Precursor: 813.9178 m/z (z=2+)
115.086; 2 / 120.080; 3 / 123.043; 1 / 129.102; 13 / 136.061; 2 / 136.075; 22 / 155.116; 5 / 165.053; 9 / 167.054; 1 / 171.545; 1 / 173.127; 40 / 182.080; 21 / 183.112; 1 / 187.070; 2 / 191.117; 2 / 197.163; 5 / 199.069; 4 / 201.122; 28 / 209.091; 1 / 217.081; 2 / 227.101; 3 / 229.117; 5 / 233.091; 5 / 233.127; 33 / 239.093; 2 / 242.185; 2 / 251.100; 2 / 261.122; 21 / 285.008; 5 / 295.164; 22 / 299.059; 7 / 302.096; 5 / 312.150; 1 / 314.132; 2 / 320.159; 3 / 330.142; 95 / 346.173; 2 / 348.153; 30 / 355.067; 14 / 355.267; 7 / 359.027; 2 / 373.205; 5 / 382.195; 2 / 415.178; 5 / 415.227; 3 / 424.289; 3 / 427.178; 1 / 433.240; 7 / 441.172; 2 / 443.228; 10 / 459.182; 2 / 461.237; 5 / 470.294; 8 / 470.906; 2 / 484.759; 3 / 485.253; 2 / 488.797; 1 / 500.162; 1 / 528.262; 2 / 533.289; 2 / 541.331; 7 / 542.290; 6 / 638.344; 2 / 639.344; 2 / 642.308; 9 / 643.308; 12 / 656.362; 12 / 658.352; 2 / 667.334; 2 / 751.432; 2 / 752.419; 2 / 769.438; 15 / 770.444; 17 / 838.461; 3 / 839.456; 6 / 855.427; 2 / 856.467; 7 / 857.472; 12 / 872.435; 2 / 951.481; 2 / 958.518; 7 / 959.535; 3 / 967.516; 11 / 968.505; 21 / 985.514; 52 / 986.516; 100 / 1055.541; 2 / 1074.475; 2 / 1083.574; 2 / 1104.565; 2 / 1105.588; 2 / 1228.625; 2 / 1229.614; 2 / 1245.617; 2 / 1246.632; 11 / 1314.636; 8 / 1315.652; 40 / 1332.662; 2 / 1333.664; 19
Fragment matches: 136.075 [imm Y], 182.080 [y1], 242.185 [b2], 295.164 [y2], 302.096 [internal-DAD], 314.132 [internal-SEP], 330.142 [internal-PYS-H2O], 348.153 [internal-PYS], 355.267 [b3], 382.195 [y3], 415.178 [internal-IDAD], 461.237 [internal-PYSI], 470.294 [b4], 541.331 [b5], 638.344 [b6-H2O], 642.308 [y5], 656.362 [b6], 751.432 [b7-H2O], 752.419 [b7-NH3], 769.438 [b7], 838.461 [b8-H2O], 839.456 [b8-NH3], 856.467 [b8], 967.516 [b9-H2O], 985.514 [b9], 1245.617 [b11], 1314.636 [b12-H2O], 1332.662 [b12]
Rank 1: KLIDADLSEPYSIY
Conf.: very strong
Modifications: none | Formula: C75H115N15O25 | Precursor mass error: +1.3 ppm | Matched intensity: 40% | Cleavages seen: 11 of 13 | From protein: N-alpha-acetyltransferase 30 (MAK3, Q03503) | Position in protein: 21-34 | Precursor neutral mass: 1625.821 Da | Order not fixed by the main ion series: K1-L2, P10-Y11

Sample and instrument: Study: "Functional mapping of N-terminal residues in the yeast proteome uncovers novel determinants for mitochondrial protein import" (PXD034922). The analysed material came from Saccharomyces cerevisiae. Enzymatic digestion was performed using trypsin. Mass spectrometer: Q Exactive. Fragmentation method: HCD.